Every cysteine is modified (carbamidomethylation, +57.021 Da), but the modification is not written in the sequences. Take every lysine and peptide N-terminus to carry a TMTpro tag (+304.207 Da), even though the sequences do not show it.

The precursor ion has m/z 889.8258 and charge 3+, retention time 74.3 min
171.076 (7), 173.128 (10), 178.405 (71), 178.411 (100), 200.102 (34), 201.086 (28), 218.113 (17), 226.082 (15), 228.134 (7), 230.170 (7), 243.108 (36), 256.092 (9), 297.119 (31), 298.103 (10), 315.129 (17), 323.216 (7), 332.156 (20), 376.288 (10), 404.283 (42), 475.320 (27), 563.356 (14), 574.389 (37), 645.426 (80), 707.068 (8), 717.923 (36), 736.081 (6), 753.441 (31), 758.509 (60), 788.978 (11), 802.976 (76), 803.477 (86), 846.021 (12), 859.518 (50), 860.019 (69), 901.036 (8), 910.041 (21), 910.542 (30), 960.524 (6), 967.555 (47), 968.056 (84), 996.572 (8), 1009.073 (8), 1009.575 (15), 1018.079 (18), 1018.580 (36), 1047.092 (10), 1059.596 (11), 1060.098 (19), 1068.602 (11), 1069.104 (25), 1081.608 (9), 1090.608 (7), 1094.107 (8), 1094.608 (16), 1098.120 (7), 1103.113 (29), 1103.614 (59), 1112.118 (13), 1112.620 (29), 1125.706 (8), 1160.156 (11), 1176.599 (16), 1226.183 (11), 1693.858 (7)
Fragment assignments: y2 +QA at 218.113; y3 +N at 332.156; b1 +V at 404.283; b2 +A at 475.320; b3 +V at 574.389; b4 +A at 645.426; b5 +I at 758.509; b8 +PNR at 1125.706; b8^2 at 563.356; b11^2 +PPD at 717.923; b12^2 +A at 753.441; b13^2 +V at 802.976; b14^2 +L at 859.518; b15^2 +T at 910.041; b16^2 +D at 967.555; b17^2 +T at 1018.079; b18^2 +T at 1068.602; b19^2 +S at 1112.118; y2-H2O at 200.102; y2-NH3 at 201.086; y3-NH3 at 315.129; b15-H2O^2 at 901.036; b17-H2O^2 at 1009.073; b17-NH3^2 at 1009.575; b18-H2O^2 at 1059.596; b18-NH3^2 at 1060.098; b19-H2O^2 at 1103.113; b19-NH3^2 at 1103.614; b20-NH3^2 at 1160.156; a1 at 376.288; int(LN) at 228.134; int(NQ) at 243.108; b13^2 13C at 803.477; b14^2 13C at 860.019; b15^2 13C at 910.542; b16^2 13C at 968.056; b17^2 13C at 1018.580; b18^2 13C at 1069.104; b19^2 13C at 1112.620
Candidate sequences:
1. VAVAIPNRPPDAVLTDTTSLNQA 99%
Modifications: only the fixed ones | Chemical formula: C110[13C]7H196N30[15N]2O38 | Intensity explained: 75% | Bonds covered: 17 of 22 | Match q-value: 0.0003 | Organism: Homo sapiens | Observed mass: 2666.456 Da

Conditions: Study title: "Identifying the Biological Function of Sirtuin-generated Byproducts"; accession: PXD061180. The sample analysed here came from Homo sapiens. Experimental condition: strain: HCT116; material: cell lysate; extract: soluble fraction after 48-58 °C heat gradient; multiplexed treatments: water control, O-acetyl-ADP-ribose, ADP-ribose, nicotinamide, NAD, AMP (1 mM each). Proteolytic enzyme: trypsin. Which instrument and fragmentation? Orbitrap Fusion Lumos and HCD.